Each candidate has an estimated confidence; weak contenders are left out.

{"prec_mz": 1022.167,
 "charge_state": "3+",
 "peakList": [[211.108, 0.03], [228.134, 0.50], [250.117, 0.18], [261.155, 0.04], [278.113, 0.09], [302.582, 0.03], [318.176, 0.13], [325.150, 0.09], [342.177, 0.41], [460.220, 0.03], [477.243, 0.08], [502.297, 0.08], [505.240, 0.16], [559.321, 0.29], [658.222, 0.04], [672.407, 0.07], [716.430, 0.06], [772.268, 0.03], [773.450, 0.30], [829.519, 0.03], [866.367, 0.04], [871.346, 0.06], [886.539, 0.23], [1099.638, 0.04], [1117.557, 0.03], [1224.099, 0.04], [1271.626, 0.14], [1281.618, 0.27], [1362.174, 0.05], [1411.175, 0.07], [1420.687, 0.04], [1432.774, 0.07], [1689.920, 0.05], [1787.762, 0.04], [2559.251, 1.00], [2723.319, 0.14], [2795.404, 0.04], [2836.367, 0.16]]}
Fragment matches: no assignments
Candidate: no reliable match
Neutral mass: 3063.479 Da

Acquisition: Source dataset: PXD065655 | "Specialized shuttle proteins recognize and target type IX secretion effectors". Sample from Flavobacterium johnsoniae. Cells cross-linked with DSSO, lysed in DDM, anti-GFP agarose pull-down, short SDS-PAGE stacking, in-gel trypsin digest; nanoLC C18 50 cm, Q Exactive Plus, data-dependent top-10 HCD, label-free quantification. Experimental condition: strain: CJ1827 (streptomycin-resistant derivative of ATCC 17061); material: cell lysate; medium: Casitone Yeast Extract (CYE); extract: anti-GFP co-immunoprecipitation after DSSO cross-linking. Digest: trypsin. The data come from Q Exactive Plus. Peaks come from MaxQuant's processed lists, in which most multiply charged fragments are given as 1+.